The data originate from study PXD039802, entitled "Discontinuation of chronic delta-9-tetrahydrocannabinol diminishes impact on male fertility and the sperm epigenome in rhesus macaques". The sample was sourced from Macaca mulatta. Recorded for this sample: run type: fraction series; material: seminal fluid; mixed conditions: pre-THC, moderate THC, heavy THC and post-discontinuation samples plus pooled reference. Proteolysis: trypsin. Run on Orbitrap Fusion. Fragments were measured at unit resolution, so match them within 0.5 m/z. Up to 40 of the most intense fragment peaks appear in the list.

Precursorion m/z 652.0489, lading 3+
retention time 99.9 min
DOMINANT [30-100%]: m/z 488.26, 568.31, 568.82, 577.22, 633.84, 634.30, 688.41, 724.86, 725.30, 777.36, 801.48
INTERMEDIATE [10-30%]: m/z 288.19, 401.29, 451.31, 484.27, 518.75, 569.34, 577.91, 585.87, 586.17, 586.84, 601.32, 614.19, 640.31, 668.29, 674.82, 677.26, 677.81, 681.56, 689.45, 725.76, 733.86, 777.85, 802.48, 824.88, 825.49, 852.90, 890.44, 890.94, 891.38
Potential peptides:
1. (tmtpro)-YGASVQGSVLSLSLLR, 90%
PTMs: a TMTpro tag on the N-terminus; Chemical formula: C81[13C]7H149N21[15N]2O26; Calculated monoisotopic mass: 1953.1220 Da; Precursor error: +1.5 ppm; Bonds covered: 7 of 15; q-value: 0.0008; Species: Macaca mulatta; Stretches of unproven order: Y1-V9
Annotation: y2 = 288.19; y3 = 401.29; y4 = 488.26; y5 = 601.32; y6 = 688.41; y7 = 801.48; b9^2+ = 577.22; b10^2+ = 633.84; b11^2+ = 677.26; b12^2+ = 733.86; b13^2+ = 777.36; b15^2+ = 890.94; b8-H2O^2+ = 518.75; b11-H2O^2+ = 668.29; b12-H2O^2+ = 724.86; a3 = 568.31; y6 13C = 689.45; y7 13C = 802.48